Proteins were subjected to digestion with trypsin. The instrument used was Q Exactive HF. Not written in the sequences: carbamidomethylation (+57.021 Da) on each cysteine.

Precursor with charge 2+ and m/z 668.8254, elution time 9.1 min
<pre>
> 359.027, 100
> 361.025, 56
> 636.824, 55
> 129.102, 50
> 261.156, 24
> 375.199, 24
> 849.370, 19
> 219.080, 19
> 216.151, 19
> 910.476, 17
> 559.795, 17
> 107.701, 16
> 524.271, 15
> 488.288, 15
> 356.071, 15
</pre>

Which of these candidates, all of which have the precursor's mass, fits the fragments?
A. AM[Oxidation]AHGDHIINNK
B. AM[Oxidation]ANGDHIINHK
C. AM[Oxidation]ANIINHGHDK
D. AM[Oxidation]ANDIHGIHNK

Best fit: A

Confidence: 99%
Assigned peaks:
- y2, 261.16
- y3, 375.20
- y4, 488.29
- y8, 910.48
- y9^2, 524.27
- y10^2, 559.80
- b2, 219.08
- b8, 849.37
- y1-H2O, 129.10
- precursor-CH4SO^2, 636.82